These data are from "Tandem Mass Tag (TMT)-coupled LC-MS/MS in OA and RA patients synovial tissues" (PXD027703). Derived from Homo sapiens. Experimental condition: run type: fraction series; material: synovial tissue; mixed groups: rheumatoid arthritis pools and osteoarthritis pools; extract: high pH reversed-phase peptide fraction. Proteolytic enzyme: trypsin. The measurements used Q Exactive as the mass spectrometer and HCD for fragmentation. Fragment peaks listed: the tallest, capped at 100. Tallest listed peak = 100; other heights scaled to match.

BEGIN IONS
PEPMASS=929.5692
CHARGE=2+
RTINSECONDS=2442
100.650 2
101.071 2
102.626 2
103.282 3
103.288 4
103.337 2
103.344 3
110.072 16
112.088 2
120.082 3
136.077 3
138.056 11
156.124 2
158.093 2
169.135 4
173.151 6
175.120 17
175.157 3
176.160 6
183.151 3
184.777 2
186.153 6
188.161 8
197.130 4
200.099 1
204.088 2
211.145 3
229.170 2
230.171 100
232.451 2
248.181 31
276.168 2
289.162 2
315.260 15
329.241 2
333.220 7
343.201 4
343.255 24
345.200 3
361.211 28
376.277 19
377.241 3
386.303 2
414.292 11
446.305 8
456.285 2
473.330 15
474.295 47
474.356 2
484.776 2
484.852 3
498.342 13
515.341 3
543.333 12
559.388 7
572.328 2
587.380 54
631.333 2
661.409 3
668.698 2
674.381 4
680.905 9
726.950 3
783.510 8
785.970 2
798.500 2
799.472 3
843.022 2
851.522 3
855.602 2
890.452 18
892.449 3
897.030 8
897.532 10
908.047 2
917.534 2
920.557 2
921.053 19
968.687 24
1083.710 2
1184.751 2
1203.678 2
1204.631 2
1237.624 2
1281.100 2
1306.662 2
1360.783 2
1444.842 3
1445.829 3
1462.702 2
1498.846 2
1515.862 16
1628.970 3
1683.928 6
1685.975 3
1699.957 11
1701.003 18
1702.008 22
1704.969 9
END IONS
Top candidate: [TMT6plex]-IAEMTDIK[TMT6plex]PILR
Confidence in the match: 99%
Lower-ranked matches: -
Theoretical neutral mass: 1857.1163 Da
Precursor error: +4.0 ppm
Matched intensity: 39%
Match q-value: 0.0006
Protein's organism: Homo sapiens
Neutral mass: 1857.124 Da
Ions assigned: intact tag (230.171) | y6 (968.687) | b1 (343.255) | parent-NH3^2 (921.053) | b6 (890.452) | y1 (175.120) | y11 (1515.862) | a1 (315.260) | y4 (498.342) | b3 (543.333) | b2 (414.292) | b8^2 (680.905) | b4 (674.381) | y10 (1444.842) | y6^2 (484.852) | a3 (515.341) | y7 (1083.710) | y5 (855.602) | y11-NH3 (1498.846) | b8 (1360.783) | b10^2 (785.970) | y1-NH3 (158.093) | y8 (1184.751) | parent-H2O^2 (920.557) | a2 (386.303) | R-NH3 immonium (112.088)